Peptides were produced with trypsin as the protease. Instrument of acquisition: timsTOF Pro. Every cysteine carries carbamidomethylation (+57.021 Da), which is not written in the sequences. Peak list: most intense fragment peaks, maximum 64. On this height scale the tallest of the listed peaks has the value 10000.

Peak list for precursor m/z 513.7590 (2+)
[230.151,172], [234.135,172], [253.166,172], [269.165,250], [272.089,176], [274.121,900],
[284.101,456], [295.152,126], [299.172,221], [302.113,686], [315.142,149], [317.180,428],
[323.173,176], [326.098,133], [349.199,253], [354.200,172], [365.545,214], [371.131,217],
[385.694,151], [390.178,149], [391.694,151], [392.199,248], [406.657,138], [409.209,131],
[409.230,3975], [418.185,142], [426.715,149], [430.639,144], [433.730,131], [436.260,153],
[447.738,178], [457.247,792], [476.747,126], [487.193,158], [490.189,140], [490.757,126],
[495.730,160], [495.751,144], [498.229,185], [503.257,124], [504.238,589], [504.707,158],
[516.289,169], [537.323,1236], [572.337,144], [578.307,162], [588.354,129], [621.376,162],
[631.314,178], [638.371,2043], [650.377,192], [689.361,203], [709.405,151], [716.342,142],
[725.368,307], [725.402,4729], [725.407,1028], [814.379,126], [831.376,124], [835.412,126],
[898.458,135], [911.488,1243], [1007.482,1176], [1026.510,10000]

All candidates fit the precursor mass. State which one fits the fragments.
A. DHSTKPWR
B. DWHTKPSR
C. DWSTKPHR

It is C, DWSTKPHR. The number of matched b and y ions is 1 for A, 4 for B and 8 for C.

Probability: 99%
Assigned peaks:
409.230 → y3
537.323 → y4
269.165 → y4++
638.371 → y5
725.407 → y6
911.488 → y7
302.113 → b2
490.189 → b4
295.152 → y2-NH3
392.199 → y3-NH3
354.200 → y6-H2O++
447.738 → y7-NH3++
284.101 → b2-H2O
371.131 → b3-H2O
418.185 → b7-NH3++
274.121 → a2
1026.510 → precursor
299.172 → STK-H2O internal
317.180 → STK internal
503.257 → WSTK internal